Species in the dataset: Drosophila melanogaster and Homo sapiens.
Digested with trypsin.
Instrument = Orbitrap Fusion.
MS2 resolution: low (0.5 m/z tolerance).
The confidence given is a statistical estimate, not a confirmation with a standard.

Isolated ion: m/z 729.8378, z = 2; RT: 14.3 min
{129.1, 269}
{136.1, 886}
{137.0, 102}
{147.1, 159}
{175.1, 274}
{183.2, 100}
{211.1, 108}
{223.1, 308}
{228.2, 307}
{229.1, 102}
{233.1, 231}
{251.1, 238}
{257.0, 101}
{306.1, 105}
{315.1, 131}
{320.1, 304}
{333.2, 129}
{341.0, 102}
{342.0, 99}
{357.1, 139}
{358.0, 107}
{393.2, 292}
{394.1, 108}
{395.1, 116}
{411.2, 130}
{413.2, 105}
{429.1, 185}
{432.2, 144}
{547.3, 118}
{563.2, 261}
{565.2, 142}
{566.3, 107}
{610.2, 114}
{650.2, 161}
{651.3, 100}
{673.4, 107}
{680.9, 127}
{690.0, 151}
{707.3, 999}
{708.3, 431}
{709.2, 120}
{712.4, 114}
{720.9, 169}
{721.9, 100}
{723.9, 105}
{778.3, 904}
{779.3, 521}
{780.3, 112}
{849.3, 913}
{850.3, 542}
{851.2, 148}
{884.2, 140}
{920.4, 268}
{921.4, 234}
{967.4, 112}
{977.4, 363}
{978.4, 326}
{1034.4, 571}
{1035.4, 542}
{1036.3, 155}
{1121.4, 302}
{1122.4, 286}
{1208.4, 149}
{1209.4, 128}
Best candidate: YSSSGGAAAGSGISMR 99%
Precursor mass error: +2.8 ppm
Explained intensity: 56%
Bond coverage: 13 of 15
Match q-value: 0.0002
Protein match: Hat-trick, isoform D (htk, Q9VWP5)
Position in protein: 1335-1350
Species: Drosophila melanogaster
Measured neutral mass: 1457.661 Da
Fragment assignments:
{129.1, 269} "none"
{136.1, 886} "none"
{137.0, 102} "none"
{147.1, 159} "none"
{175.1, 274} "y1"
{183.2, 100} "none"
{211.1, 108} "none"
{223.1, 308} "a2"
{228.2, 307} "none"
{229.1, 102} "none"
{233.1, 231} "b2-H2O"
{251.1, 238} "b2"
{257.0, 101} "none"
{306.1, 105} "y2"
{315.1, 131} "none"
{320.1, 304} "b3-H2O"
{333.2, 129} "none"
{341.0, 102} "none"
{342.0, 99} "none"
{357.1, 139} "none"
{358.0, 107} "none"
{393.2, 292} "y3"
{394.1, 108} "y3 iso1"
{395.1, 116} "none"
{411.2, 130} "none"
{413.2, 105} "none"
{429.1, 185} "none"
{432.2, 144} "none"
{547.3, 118} "none"
{563.2, 261} "y5"
{565.2, 142} "none"
{566.3, 107} "none"
{610.2, 114} "b7"
{650.2, 161} "y6"
{651.3, 100} "none"
{673.4, 107} "none"
{680.9, 127} "none"
{690.0, 151} "none"
{707.3, 999} "y7"
{708.3, 431} "y7 iso1"
{709.2, 120} "none"
{712.4, 114} "none"
{720.9, 169} "p-H2O^2"
{721.9, 100} "none"
{723.9, 105} "none"
{778.3, 904} "y8"
{779.3, 521} "y8 iso1"
{780.3, 112} "none"
{849.3, 913} "y9"
{850.3, 542} "y9 iso1"
{851.2, 148} "none"
{884.2, 140} "none"
{920.4, 268} "y10"
{921.4, 234} "none"
{967.4, 112} "none"
{977.4, 363} "y11"
{978.4, 326} "none"
{1034.4, 571} "y12"
{1035.4, 542} "none"
{1036.3, 155} "none"
{1121.4, 302} "y13"
{1122.4, 286} "none"
{1208.4, 149} "y14"
{1209.4, 128} "y14 iso1"